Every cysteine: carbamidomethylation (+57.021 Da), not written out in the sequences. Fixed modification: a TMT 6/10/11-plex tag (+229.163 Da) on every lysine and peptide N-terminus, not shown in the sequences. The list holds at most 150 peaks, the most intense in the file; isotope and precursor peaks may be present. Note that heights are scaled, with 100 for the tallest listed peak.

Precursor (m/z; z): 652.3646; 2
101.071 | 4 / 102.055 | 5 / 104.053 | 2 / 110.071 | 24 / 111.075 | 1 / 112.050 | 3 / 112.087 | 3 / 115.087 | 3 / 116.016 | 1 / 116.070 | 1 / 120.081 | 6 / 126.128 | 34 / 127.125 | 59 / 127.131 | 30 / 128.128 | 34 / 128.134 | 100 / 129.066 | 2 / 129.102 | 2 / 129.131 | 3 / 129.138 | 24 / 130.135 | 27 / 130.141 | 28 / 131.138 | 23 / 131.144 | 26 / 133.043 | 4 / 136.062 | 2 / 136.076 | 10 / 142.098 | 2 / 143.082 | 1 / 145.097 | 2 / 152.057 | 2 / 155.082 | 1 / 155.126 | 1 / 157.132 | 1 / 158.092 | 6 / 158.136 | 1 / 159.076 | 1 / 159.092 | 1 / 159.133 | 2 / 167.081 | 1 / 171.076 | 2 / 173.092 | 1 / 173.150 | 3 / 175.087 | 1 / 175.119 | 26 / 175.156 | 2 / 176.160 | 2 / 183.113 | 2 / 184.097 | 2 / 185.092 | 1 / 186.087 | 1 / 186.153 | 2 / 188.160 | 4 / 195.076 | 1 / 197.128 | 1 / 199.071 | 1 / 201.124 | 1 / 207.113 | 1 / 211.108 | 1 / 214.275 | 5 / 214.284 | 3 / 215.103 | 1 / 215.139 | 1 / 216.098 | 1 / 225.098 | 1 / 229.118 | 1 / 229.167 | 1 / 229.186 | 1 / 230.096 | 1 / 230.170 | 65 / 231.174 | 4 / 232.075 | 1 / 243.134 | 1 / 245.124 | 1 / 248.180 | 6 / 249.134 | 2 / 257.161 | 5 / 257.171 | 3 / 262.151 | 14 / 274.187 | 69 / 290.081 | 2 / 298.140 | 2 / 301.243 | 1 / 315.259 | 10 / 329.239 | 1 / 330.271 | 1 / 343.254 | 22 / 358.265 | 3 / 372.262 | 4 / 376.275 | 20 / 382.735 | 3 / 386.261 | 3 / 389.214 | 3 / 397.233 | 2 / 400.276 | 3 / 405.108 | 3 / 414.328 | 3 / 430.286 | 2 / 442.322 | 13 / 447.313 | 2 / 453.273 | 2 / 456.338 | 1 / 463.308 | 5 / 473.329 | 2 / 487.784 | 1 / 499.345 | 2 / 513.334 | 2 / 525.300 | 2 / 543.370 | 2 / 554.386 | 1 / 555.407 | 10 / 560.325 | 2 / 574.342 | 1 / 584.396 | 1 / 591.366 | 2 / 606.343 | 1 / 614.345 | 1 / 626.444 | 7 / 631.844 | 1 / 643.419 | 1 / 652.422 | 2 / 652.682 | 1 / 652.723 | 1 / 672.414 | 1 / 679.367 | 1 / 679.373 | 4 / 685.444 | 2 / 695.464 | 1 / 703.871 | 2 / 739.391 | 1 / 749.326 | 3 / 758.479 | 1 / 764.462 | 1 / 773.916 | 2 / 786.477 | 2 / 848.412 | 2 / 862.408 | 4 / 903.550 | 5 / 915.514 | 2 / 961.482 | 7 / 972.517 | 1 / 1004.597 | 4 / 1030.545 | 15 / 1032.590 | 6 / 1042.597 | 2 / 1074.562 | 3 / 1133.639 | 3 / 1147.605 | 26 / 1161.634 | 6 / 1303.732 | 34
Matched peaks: y1 +R = 175.12, y2 +V = 274.19, y3 +D = 389.21, y6 +ACE = 749.33, y7 +L = 862.41, y8 +V = 961.48, b1 +L = 343.25, b2 +V = 442.32, b3 +L = 555.41, b4 +A = 626.44, b5 +C = 786.48, b6 +E = 915.51, b7 +D = 1030.55, y1-NH3 = 158.09, y2-NH3 = 257.16, a1 = 315.26, a2 = 414.33, a5 = 758.48, prec = 1303.73, int CED = 405.11, imm. E = 102.06, imm. R-NH3 = 112.09, imm. C(cam) = 133.04, whole tag = 230.17, tag reporter = 126.13, tag reporter = 127.13, tag reporter = 127.13, tag reporter = 128.13, tag reporter = 128.13, tag reporter = 129.13, tag reporter = 129.14, tag reporter = 130.14, tag reporter = 130.14, tag reporter = 131.14, tag reporter = 131.14, whole tag isotope = 231.17
Call: LVLACEDVR, probability 99%
Modified residues: only the fixed ones
Elemental formula: C53[13C]4H99N14[15N]O17S
Monoisotopic mass: 1302.7169 Da
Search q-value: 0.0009
From protein: Thyroid receptor-interacting protein 11 (TRIP11, Q15643)
Precursor neutral mass: 1302.715 Da
Stretches of unproven order: none

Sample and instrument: This sample is of Homo sapiens origin. Sample details: material: esophageal biopsy; multiplexed: Barrett's esophagus, paired adjacent normal and non-Barrett's control biopsies. Proteolysis was carried out with trypsin. Measurements were performed with Q Exactive HF-X as the instrument. Note that fragments of known charge are reported as if singly charged.